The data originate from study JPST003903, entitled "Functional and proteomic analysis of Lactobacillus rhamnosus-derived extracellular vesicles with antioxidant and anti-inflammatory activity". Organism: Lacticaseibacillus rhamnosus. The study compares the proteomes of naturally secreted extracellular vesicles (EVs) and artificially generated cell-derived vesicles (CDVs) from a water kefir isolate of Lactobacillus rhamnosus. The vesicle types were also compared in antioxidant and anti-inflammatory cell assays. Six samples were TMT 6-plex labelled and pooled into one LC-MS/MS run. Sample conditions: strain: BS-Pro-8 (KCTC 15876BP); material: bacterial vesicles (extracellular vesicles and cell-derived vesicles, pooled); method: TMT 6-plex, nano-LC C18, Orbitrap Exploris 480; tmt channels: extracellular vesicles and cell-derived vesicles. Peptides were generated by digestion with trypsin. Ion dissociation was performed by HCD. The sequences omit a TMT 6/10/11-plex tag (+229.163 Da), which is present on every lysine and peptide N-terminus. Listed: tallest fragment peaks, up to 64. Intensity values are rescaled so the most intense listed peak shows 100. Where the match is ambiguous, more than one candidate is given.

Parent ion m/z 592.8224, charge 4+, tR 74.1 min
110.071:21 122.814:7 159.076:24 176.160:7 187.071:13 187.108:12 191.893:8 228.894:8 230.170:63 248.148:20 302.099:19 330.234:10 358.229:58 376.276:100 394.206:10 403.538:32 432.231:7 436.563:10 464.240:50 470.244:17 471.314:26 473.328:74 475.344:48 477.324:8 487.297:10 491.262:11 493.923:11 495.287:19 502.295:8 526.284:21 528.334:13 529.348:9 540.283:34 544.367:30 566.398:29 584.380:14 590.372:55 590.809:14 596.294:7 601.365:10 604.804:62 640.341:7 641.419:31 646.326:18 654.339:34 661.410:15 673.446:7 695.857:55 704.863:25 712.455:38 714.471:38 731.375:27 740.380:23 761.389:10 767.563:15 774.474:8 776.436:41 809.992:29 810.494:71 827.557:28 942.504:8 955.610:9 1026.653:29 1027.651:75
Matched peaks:
376.276 y1
475.344 y2
590.372 y3
661.410 y4
776.436 y5
358.229 b2
495.287 b3
248.148 b3++
942.504 b7
540.283 b8++
604.804 b9++
403.538 b9+++
654.339 b10++
436.563 b10+++
704.863 b11++
470.244 b11+++
740.380 b12++
493.923 b12+++
596.294 b9-NH3++
695.857 b11-H2O++
731.375 b12-H2O++
330.234 a2
159.076 N[Deamidated]A-CO internal
187.071 N[Deamidated]A internal
302.099 N[Deamidated]AD internal
110.071 immonium H
230.170 cleaved tag
Interpretation: GAHVFSNHEVTAIN[Deamidated]ADVK
Match confidence: 99%
Mods: deamidation on N14 | Molecular formula: C99[13C]8H168N26[15N]2O32 | Theoretical neutral mass: 2367.2589 Da | Explained intensity: 52% | Species: Lacticaseibacillus rhamnosus | Precursor neutral mass: 2367.260 Da